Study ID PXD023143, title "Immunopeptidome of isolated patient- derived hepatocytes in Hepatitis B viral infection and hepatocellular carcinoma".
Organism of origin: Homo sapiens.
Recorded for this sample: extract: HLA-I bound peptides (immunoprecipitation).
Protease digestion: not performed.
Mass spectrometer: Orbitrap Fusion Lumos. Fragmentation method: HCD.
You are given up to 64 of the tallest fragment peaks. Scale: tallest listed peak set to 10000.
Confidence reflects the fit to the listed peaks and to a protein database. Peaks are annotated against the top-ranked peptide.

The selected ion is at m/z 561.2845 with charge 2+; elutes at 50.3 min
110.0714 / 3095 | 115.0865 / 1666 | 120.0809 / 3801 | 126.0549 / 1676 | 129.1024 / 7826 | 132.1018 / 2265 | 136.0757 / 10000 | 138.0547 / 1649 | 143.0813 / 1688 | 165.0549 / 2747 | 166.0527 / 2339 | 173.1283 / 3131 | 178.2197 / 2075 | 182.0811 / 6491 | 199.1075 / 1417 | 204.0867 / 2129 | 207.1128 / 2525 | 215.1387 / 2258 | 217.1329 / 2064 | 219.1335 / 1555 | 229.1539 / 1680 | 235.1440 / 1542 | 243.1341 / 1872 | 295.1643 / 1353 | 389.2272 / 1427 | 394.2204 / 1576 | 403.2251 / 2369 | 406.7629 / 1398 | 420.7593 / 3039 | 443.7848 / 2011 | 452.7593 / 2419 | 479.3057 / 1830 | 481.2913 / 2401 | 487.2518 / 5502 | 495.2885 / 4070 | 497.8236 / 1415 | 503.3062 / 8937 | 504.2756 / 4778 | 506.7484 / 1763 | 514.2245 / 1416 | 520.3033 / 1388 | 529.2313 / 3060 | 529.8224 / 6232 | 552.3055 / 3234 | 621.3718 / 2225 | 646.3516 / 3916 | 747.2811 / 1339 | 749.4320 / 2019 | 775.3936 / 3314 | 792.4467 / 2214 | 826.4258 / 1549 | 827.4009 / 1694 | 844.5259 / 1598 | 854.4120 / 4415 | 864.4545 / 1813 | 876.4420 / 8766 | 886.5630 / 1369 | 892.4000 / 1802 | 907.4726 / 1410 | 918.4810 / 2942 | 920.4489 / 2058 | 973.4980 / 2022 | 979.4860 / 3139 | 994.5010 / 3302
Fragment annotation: 115.0865: a2; 136.0757: imm(Y); 143.0813: b2; 182.0811: y1; 295.1643: y2; 621.3718: y5; 749.4320: y6; 827.4009: b8; 864.4545: y7; 979.4860: y8
Putative peptide: AADDQGRLLY (confidence 99%)
Modified residues: none
Calculated monoisotopic mass: 1120.5513 Da
Mass error: +2.8 ppm
Share of listed intensity explained: 18%
Cleavages seen: 6 of 9
Protein match: Sonic hedgehog protein (SHH, Q15465)
Protein positions: 226-235
Observed mass: 1120.554 Da